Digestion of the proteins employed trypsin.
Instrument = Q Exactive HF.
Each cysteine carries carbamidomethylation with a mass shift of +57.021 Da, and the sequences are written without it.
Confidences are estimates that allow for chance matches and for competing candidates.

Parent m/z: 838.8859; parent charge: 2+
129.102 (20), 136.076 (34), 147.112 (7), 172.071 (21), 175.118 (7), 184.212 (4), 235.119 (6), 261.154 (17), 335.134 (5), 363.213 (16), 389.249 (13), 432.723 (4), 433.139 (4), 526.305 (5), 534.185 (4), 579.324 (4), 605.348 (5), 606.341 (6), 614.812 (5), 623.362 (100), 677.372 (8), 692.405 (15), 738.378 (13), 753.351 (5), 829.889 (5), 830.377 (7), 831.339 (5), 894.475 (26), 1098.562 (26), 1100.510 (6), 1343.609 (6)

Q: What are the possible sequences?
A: GNYDEGFGVDPHKNK, very strong

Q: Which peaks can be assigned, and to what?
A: {"y1-H2O": 129.102, "immonium Y": 136.076, "y1": 147.112, "b2": 172.071, "internal PH": 235.119, "y2": 261.154, "b3": 335.134, "internal PHK": 363.213, "y3": 389.249, "b4-NH3": 433.139, "y4": 526.305, "y5-NH3": 606.341, "y5": 623.362, "y6": 738.378, "y13²⁺": 753.351, "precursor-H2O²⁺": 829.889, "precursor-NH3²⁺": 830.377, "y8": 894.475, "y10": 1098.562}

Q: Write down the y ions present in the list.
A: y1, y2, y3, y4, y5, y6, y8, y10 and y13.

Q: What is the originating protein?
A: LIM zinc-binding domain-containing protein (A0A7M7QIR6), residues 1472 to 1486 (not unique: other genes encoding it, 26).